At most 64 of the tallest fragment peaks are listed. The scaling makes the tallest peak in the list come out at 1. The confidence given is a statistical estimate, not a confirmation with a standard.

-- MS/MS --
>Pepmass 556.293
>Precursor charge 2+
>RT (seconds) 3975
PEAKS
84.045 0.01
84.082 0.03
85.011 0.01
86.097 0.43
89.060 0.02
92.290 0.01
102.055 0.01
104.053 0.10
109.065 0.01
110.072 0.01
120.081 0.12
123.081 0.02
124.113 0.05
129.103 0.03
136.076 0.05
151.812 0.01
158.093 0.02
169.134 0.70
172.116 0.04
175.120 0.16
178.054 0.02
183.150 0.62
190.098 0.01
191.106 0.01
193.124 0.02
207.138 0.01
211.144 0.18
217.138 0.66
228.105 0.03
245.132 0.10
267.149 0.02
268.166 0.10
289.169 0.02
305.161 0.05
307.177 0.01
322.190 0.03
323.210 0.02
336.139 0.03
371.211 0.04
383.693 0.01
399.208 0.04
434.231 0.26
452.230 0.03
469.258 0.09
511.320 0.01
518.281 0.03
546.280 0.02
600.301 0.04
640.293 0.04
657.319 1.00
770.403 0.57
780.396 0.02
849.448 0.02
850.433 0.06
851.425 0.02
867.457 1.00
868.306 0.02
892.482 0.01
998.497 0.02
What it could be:
- IMPLGMFFR	0.99
Elemental formula: C53H82N12O10S2 | Monoisotopic mass: 1110.5718 Da | From protein: MACPF domain-containing protein (FUG_LOCUS114695, A0A4E9E5R4) | Position in protein: 51-59 | Taxon: Gibberella zeae
Marked peaks: {"y1": 175.120, "y2": 322.190, "y3": 469.258, "y4": 600.301, "y5": 657.319, "y6": 770.403, "y7": 867.457, "y7++": 434.231, "y8": 998.497, "b2": 245.132, "y1-NH3": 158.093, "y2-NH3": 305.161, "y3-NH3": 452.230, "y5-NH3": 640.293, "y7-NH3": 850.433, "a2": 217.138, "internal PL-CO": 183.150, "internal PL": 211.144, "internal PLG": 268.166, "internal GMF": 336.139, "internal MPLG": 399.208, "internal PLGMF": 546.280, "imm(L/I)": 86.097, "imm(M)": 104.053, "imm(F)": 120.081}

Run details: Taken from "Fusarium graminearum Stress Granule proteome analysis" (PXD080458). The sample was sourced from Fusarium graminearum. The study characterises heat shock-induced stress granule-like structures in the wheat pathogen Fusarium graminearum, using purification followed by RNA-seq and proteomics. Proteins in the stress granule-enriched fraction were compared with whole-cell lysate under heat shock to find putative stress granule components, such as the mRNA export factor FgYra1. Recorded for this sample: extract: stress granule-enriched fraction. The protease used was trypsin. Spectrometer: Q Exactive.